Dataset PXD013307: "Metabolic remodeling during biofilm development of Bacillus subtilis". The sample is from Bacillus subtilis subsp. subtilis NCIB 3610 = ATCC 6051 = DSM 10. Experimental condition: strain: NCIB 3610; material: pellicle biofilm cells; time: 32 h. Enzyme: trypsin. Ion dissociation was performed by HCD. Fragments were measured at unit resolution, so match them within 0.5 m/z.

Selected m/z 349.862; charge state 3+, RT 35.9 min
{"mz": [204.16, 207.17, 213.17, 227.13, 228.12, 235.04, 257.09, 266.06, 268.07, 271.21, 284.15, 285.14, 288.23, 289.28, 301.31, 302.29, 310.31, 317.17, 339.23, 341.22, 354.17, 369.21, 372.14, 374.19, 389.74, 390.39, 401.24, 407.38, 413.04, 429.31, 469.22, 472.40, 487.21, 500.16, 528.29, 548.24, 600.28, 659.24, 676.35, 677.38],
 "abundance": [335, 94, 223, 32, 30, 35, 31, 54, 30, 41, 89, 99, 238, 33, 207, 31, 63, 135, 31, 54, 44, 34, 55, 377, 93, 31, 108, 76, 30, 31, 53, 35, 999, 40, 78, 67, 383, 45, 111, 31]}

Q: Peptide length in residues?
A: It contains 8 residues.

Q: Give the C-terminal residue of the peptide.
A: R = arginine.

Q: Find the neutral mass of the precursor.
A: That works out to 1046.564 Da: (m/z − 1.00728) × 3.

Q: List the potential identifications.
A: SFHQFLLR
P(correct): 99%

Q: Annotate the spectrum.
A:
ion	m/z
a2	207.17
b2	235.04
y2	288.23
b3-H2O	354.17
b3	372.14
y3	401.24
y6(2+)	407.38
b4	500.16
y4	548.24
y5	676.35
y5+i	677.38

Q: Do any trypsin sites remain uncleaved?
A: No missed sites.

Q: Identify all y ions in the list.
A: y2, y3, y4, y5 and y6.

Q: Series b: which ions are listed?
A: b2, b3 and b4.